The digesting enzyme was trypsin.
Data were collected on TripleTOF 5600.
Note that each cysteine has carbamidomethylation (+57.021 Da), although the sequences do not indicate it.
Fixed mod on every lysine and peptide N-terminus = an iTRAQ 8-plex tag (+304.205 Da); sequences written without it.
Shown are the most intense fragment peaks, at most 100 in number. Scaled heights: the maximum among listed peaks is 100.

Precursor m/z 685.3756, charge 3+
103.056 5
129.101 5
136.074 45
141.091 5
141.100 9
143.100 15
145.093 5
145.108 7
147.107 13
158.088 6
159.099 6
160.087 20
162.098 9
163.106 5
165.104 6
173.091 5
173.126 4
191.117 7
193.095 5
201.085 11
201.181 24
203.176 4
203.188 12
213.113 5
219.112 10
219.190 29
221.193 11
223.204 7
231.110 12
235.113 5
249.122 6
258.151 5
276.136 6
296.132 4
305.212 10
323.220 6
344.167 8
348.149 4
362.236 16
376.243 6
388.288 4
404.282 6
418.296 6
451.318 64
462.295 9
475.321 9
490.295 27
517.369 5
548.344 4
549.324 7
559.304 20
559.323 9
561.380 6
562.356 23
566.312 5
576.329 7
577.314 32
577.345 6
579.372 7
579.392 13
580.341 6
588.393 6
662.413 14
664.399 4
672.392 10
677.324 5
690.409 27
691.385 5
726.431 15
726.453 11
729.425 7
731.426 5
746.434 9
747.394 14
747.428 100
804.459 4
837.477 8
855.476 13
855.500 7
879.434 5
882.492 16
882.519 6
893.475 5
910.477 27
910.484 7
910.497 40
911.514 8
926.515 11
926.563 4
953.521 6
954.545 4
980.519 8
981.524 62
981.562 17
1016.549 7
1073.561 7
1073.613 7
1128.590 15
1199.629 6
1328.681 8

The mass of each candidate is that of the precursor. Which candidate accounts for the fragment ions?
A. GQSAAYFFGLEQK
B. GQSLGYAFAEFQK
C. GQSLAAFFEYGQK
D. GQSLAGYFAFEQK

B; GQSLGYAFAEFQK.

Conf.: high
Peak assignments: 451.318 -> y1 | 579.372 -> y2 | 726.453 -> y3 | 855.476 -> y4 | 926.515 -> y5 | 1073.613 -> y6 | 362.236 -> b1 | 490.295 -> b2 | 577.314 -> b3 | 690.409 -> b4 | 747.428 -> b5 | 910.497 -> b6 | 981.524 -> b7 | 1128.590 -> b8 | 1199.629 -> b9 | 1328.681 -> b10 | 562.356 -> y2-NH3 | 837.477 -> y4-H2O | 559.323 -> b3-H2O | 672.392 -> b4-H2O | 729.425 -> b5-H2O | 893.475 -> b6-NH3 | 462.295 -> a2 | 549.324 -> a3 | 662.413 -> a4 | 882.492 -> a6 | 173.091 -> int(AE-CO) | 191.117 -> int(AF-CO) | 201.085 -> int(AE) | 219.112 -> int(AF) | 276.136 -> int(FQ) | 136.074 -> immonium Y | 305.212 -> intact tag